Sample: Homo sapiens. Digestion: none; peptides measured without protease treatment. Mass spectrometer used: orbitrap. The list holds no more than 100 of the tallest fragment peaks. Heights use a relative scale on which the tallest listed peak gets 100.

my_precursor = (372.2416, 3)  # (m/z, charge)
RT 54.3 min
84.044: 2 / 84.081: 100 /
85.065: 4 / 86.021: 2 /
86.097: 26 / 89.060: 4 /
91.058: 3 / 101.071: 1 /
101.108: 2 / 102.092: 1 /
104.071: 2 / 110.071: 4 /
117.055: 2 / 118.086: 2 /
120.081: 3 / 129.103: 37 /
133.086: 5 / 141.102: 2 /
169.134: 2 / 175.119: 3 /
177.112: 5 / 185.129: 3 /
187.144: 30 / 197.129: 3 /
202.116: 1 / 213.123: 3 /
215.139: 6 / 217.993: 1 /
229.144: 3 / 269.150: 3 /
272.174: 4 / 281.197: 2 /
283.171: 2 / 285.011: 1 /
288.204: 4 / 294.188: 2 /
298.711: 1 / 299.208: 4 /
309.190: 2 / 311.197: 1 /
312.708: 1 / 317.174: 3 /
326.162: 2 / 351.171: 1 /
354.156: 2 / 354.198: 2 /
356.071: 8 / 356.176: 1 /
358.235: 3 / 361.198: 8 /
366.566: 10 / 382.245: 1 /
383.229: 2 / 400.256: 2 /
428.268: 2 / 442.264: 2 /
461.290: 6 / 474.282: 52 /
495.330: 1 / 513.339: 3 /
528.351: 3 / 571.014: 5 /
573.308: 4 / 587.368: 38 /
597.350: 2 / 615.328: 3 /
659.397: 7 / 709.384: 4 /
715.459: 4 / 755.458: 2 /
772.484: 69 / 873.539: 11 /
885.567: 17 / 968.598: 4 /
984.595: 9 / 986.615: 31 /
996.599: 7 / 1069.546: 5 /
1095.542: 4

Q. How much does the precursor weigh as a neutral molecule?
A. With 1.00728 as the proton mass, (m/z − 1.00728) × 3 = 1113.703 Da.

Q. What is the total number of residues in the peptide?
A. Its length is 9 residues.

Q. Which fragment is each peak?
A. 84.081: Imm-K-17, 86.097: Imm-L/I, 101.108: a1, 187.144: TL-28 internal, 197.129: TL-18 internal, 213.123: b2-17, 215.139: TL internal, 288.204: y2, 294.188: y4^2, 299.208: LGK internal, 312.708: b6-17^2, 358.235: y5^2, 366.566: precursor-17^3, 382.245: b4-18, 383.229: b4-17, 400.256: b4, 428.268: KLW internal, 474.282: y3, 528.351: b5, 587.368: y4, 715.459: y5, 755.458: y6-17, 772.484: y6, 885.567: y7, 968.598: y8-18, 986.615: y8

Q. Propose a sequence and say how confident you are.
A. KTLGKLWRL (0.99)

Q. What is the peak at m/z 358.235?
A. At m/z 358.235 the ion is y5^2, which denotes the last 5 residues (KLWRL), charge 2+.

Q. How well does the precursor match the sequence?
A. Theoretical m/z = 372.2414, thus error = +0.6 ppm.

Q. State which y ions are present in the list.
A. y2, y3, y4, y5, y6, y7 and y8.

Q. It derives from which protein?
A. Transcription factor SOX-10 (SOX10, P56693), residues 136 to 144 (not unique: other genes encoding it, 2).